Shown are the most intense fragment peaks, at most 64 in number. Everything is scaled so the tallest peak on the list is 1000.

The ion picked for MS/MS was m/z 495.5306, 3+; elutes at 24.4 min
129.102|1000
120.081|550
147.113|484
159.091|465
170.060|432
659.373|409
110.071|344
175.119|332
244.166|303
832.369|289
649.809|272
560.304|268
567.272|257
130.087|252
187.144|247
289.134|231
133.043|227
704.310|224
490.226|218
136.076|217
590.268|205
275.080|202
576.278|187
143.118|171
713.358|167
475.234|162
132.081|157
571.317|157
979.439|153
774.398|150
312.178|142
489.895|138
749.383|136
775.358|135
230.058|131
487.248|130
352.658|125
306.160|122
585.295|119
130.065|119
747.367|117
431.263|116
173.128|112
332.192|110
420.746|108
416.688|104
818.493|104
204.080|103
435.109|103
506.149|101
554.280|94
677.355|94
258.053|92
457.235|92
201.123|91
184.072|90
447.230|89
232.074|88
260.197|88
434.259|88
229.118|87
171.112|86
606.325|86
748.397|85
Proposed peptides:
1) C(cam)NC(cam)AFGANDYHR	near certain, 99%
Calculated mass: 1483.5721 Da
Precursor mass error: -1.4 ppm
Matched intensity: 32%
Bond coverage: 10 of 11
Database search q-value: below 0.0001
Precursor neutral mass: 1483.570 Da
Interpreted peaks:
129.102|1000 "n/a"
120.081|550 "immonium F"
147.113|484 "n/a"
159.091|465 "n/a"
170.060|432 "n/a"
659.373|409 "n/a"
110.071|344 "immonium H"
175.119|332 "y(1)"
244.166|303 "n/a"
832.369|289 "y(7)"
649.809|272 "n/a"
560.304|268 "n/a"
567.272|257 "n/a"
130.087|252 "n/a"
187.144|247 "n/a"
289.134|231 "n/a"
133.043|227 "a(1)"
704.310|224 "y(5)"
490.226|218 "y(8)++"
136.076|217 "immonium Y"
590.268|205 "y(4)"
275.080|202 "b(2)"
576.278|187 "n/a"
143.118|171 "n/a"
713.358|167 "n/a"
475.234|162 "y(3)"
132.081|157 "n/a"
571.317|157 "n/a"
979.439|153 "y(8)"
774.398|150 "n/a"
312.178|142 "y(2)"
489.895|138 "n/a"
749.383|136 "n/a"
775.358|135 "y(6)"
230.058|131 "n/a"
487.248|130 "n/a"
352.658|125 "y(5)++"
306.160|122 "n/a"
585.295|119 "n/a"
130.065|119 "n/a"
747.367|117 "n/a"
431.263|116 "n/a"
173.128|112 "n/a"
332.192|110 "n/a"
420.746|108 "n/a"
416.688|104 "y(7)++"
818.493|104 "n/a"
204.080|103 "n/a"
435.109|103 "b(3)"
506.149|101 "b(4)"
554.280|94 "n/a"
677.355|94 "n/a"
258.053|92 "b(2)-NH3"
457.235|92 "n/a"
201.123|91 "n/a"
184.072|90 "n/a"
447.230|89 "n/a"
232.074|88 "n/a"
260.197|88 "n/a"
434.259|88 "n/a"
229.118|87 "n/a"
171.112|86 "n/a"
606.325|86 "n/a"
748.397|85 "n/a"
Probable second peptide in the scan: KQAEQQLVEVNAK, 3+, precursor 495.61. Ions: y(1) at 147.113, y(3) at 332.192, y(4) at 431.263, y(5) at 560.304, b(5) at 585.295, y(6) at 659.373, b(6) at 713.358

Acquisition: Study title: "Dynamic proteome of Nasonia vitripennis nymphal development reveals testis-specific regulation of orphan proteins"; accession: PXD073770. The sample was sourced from Nasonia vitripennis. Protein digestion was performed with trypsin. Spectrometer: Q Exactive HF.